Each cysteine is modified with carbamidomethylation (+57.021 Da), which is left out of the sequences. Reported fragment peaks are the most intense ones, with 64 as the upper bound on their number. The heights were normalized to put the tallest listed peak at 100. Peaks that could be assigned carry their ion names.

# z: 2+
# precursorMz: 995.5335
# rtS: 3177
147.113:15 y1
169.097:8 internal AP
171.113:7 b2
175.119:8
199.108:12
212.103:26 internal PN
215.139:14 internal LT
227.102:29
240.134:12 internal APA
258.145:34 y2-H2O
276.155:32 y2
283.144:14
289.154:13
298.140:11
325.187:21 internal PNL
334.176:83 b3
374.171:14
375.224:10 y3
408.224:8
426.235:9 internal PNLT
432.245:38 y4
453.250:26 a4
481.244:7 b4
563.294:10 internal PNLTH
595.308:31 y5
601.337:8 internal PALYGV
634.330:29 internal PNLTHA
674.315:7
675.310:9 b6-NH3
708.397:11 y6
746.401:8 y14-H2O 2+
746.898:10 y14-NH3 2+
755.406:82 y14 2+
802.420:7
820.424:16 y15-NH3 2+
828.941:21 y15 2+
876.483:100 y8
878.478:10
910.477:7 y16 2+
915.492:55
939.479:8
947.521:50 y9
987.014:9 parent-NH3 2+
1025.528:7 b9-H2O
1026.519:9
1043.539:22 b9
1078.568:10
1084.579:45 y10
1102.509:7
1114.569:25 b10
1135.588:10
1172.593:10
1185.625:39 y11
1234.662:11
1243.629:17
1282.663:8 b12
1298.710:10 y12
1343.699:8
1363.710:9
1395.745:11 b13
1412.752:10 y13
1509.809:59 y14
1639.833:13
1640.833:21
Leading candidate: LGYFPNLTHAPALYGVEK
How sure: 90%
Modified residues: none; Elemental formula: C95H140N22O25; Theoretical neutral mass: 1989.0360 Da; Error: +8.3 ppm; Bond coverage: 15 of 17; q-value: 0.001; Protein: Conserved membrane protein (FRAAL5770, Q0RDR4); Taxon: Frankia alni; Observed mass: 1989.052 Da

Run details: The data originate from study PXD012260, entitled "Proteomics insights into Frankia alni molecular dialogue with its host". The sample was taken from Frankia alni ACN14a. Proteomic profiling of the nitrogen-fixing actinobacterium Frankia alni ACN14a to define proteins involved in its molecular dialogue with its actinorhizal plant host. Experimental condition: strain: ACN14a. Protease for the digest: trypsin. Mass spectrometer used: Q Exactive.